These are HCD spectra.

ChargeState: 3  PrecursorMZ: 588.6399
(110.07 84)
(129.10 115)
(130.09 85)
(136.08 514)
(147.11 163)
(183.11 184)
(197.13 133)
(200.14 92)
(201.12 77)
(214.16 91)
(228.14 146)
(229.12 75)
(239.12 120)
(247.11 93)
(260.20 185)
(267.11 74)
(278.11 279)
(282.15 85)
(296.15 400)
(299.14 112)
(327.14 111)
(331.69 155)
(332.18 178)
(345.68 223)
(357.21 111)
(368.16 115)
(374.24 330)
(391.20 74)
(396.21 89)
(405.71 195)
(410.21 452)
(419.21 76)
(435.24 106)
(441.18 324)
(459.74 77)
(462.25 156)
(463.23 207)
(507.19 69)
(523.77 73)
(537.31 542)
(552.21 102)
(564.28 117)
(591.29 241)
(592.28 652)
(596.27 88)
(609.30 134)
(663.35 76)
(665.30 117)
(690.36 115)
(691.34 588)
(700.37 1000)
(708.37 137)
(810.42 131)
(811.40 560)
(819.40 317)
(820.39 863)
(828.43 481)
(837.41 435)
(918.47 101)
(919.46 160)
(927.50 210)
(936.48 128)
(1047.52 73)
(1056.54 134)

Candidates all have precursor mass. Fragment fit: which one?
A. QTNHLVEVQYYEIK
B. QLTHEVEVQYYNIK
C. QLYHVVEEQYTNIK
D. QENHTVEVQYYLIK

Candidate B, QLTHEVEVQYYNIK. Matches (b and y ions) = 2 for A, 13 for B, 4 for C and 2 for D.

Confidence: secure
Annotation: [(147.11, "y1"), (260.20, "y2"), (374.24, "y3"), (537.31, "y4"), (700.37, "y5"), (828.43, "y6"), (927.50, "y7"), (1056.54, "y8"), (609.30, "b5"), (708.37, "b6"), (837.41, "b7"), (419.21, "b7^2+"), (936.48, "b8"), (129.10, "y1-18"), (130.09, "y1-17"), (357.21, "y3-17"), (811.40, "y6-17"), (462.25, "b4-18"), (463.23, "b4-17"), (591.29, "b5-18"), (592.28, "b5-17"), (296.15, "b5-18^2+"), (690.36, "b6-18"), (691.34, "b6-17"), (345.68, "b6-18^2+"), (819.40, "b7-18"), (820.39, "b7-17"), (410.21, "b7-18^2+"), (918.47, "b8-18"), (919.46, "b8-17"), (459.74, "b8-18^2+"), (1047.52, "b9-17"), (523.77, "b9-18^2+"), (214.16, "a2"), (200.14, "internal VQ-28"), (201.12, "internal EV-28"), (228.14, "internal VQ"), (229.12, "internal EV"), (239.12, "internal TH"), (267.11, "internal HE"), (278.11, "internal YN"), (299.14, "internal YY-28"), (327.14, "internal YY"), (368.16, "internal THE"), (391.20, "internal VQY"), (441.18, "internal YYN"), (110.07, "immonium H"), (136.08, "immonium Y")]